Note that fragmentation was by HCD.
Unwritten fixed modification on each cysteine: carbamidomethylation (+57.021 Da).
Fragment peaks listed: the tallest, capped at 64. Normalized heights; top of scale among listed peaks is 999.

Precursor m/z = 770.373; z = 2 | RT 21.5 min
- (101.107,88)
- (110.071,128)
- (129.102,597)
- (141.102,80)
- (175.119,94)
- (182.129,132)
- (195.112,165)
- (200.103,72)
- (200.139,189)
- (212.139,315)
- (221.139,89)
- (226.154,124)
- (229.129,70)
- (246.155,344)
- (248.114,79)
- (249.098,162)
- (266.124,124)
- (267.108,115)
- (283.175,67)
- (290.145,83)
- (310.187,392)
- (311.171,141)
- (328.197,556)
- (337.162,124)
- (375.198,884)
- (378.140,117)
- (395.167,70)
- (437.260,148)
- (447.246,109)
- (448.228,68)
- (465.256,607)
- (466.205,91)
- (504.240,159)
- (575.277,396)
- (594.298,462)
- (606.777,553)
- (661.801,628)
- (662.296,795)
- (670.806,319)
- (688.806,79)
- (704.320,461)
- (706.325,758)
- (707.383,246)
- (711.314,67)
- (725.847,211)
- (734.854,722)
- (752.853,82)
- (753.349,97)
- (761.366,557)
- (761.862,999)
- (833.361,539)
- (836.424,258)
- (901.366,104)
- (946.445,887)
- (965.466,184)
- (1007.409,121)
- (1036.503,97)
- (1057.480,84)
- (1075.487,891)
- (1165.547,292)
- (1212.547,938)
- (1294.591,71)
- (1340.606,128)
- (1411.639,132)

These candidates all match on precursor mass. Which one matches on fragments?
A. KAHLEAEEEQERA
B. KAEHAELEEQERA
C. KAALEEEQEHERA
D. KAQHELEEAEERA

Choose D, KAQHELEEAEERA. Matching the b and y ions to the spectrum gives 10 for A, 10 for B, 10 for C and 25 for D.

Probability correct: 99%
Peak annotations: a1 = 101.107, imm(H) = 110.071, b2-H2O = 182.129, int. AQ = 200.103, b2 = 200.139, y2-NH3 = 229.129, y2 = 246.155, int. HE-H2O = 249.098, int. QH = 266.124, int. HE = 267.108, b3-H2O = 310.187, b3-NH3 = 311.171, b3 = 328.197, int. AQH = 337.162, y3 = 375.198, int. QHE = 395.167, a4 = 437.260, b4-H2O = 447.246, b4-NH3 = 448.228, b4 = 465.256, int. AQHE = 466.205, y4 = 504.240, y5 = 575.277, b5 = 594.298, y10++ = 606.777, y11-H2O++ = 661.801, y11-NH3++ = 662.296, y11++ = 670.806, y6 = 704.320, y12++ = 706.325, b6 = 707.383, b12++ = 725.847, precursor-H2O++ = 761.366, precursor-NH3++ = 761.862, y7 = 833.361, b7 = 836.424, y8 = 946.445, b8 = 965.466, b9 = 1036.503, y9-H2O = 1057.480, y9 = 1075.487, b10 = 1165.547, y10 = 1212.547, b11 = 1294.591, y11 = 1340.606, y12 = 1411.639